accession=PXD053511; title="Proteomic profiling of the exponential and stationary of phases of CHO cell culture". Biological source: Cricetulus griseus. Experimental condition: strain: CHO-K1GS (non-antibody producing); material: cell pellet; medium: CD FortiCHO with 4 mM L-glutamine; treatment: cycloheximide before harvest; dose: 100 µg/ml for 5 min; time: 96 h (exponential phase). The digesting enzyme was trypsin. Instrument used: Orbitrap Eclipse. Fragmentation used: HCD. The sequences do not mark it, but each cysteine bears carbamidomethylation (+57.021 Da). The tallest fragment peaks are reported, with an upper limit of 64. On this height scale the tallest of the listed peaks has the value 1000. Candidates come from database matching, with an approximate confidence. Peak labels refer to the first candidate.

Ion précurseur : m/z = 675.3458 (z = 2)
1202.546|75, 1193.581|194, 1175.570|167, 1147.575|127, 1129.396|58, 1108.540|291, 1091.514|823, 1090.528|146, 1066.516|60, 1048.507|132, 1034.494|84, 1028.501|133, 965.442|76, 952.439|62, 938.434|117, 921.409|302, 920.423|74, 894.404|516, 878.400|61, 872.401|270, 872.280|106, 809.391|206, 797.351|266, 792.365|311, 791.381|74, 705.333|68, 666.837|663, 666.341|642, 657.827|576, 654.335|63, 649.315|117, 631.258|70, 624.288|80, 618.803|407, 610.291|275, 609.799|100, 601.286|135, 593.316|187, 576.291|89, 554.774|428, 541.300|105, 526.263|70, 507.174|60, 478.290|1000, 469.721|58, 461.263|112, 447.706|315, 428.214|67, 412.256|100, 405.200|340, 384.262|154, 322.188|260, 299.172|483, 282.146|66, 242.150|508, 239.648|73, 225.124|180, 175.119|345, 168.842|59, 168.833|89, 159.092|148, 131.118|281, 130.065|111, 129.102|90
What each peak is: 175.119 -> y1, 225.124 -> b2-NH3, 242.150 -> b2, 282.146 -> b3-NH3, 299.172 -> b3, 322.188 -> y2, 384.262 -> a4, 405.200 -> y6++, 412.256 -> b4, 428.214 -> internal QGLE, 461.263 -> y3-NH3, 469.721 -> y7++, 478.290 -> y3, 526.263 -> y8++, 541.300 -> b5, 554.774 -> y9++, 576.291 -> y4-NH3, 593.316 -> y4, 609.799 -> y10-H2O++, 610.291 -> y10-NH3++, 618.803 -> y10++, 666.341 -> prec-H2O++, 666.837 -> prec-NH3++, 705.333 -> y5-NH3, 791.381 -> y6-H2O, 792.365 -> y6-NH3, 809.391 -> y6, 872.401 -> b8, 920.423 -> y7-H2O, 921.409 -> y7-NH3, 938.434 -> y7, 1028.501 -> b9, 1034.494 -> y8-NH3, 1090.528 -> y9-H2O, 1091.514 -> y9-NH3, 1108.540 -> y9, 1147.575 -> a10, 1175.570 -> b10
Top candidate: LQGLESEDRFR (prob. 99%)
Formula: C57H92N18O20 | Mass error: +2.6 ppm | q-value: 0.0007 | Protein: thioredoxin-dependent peroxiredoxin (Prdx4, A0A9J7GJH0) | Position in protein: 38-48 | Protein's organism: Cricetulus griseus | Precursor neutral mass: 1348.677 Da | Termini: one end was not made by the enzyme